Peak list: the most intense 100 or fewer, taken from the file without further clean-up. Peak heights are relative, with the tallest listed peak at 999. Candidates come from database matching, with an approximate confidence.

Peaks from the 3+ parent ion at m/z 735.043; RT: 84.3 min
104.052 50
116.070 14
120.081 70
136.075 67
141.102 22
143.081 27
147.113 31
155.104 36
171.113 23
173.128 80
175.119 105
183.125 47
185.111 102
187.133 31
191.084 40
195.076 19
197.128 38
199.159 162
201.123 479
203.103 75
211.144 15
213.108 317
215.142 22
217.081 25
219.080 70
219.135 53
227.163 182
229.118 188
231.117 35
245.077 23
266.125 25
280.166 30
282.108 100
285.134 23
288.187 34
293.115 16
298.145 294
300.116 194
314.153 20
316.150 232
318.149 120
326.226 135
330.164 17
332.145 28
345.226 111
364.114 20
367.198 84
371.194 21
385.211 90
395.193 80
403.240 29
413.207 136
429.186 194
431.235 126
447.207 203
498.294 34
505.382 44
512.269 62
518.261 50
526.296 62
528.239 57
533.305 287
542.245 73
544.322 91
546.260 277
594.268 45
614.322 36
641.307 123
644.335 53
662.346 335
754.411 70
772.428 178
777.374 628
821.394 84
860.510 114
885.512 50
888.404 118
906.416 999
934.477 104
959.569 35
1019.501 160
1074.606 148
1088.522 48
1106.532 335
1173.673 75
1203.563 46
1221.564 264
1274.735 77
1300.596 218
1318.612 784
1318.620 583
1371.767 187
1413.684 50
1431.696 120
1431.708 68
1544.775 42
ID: DLSMVILLPDSIEDESTGLR
Confidence: very high
Modifications: none | Molecular formula: C94H159N23O35S | Calculated monoisotopic mass: 2202.1090 Da | Explained intensity: 59% | Bond coverage: 15 of 19 | Neutral mass: 2202.107 Da | Order taken from the database: D1-L2, M4-V5, S16-T17, G18-L19
Identified fragments: 175.119 y1; 345.226 y3; 533.305 y5; 662.346 y6; 777.374 y7; 906.416 y8; 1019.501 y9; 1106.532 y10; 1221.564 y11; 1318.612 y12; 1431.696 y13; 1544.775 y14; 229.118 b2; 316.150 b3; 546.260 b5; 772.428 b7; 885.512 b8; 644.335 y6-H2O; 888.404 y8-H2O; 1088.522 y10-H2O; 1300.596 y12-H2O; 1413.684 y13-H2O; 754.411 b7-H2O; 201.123 a2; 518.261 a5; 171.113 int GL; 191.084 int SM-CO; 211.144 int LP; 217.081 int ES; 219.080 int SM; 231.117 int MV; 245.077 int ED; 282.108 int PDS-H2O; 300.116 int PDS; 318.149 int SMV; 330.164 int SIE; 431.235 int LSMV; 542.245 int PDSIE; 104.052 imm(M)

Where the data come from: The protease here was trypsin.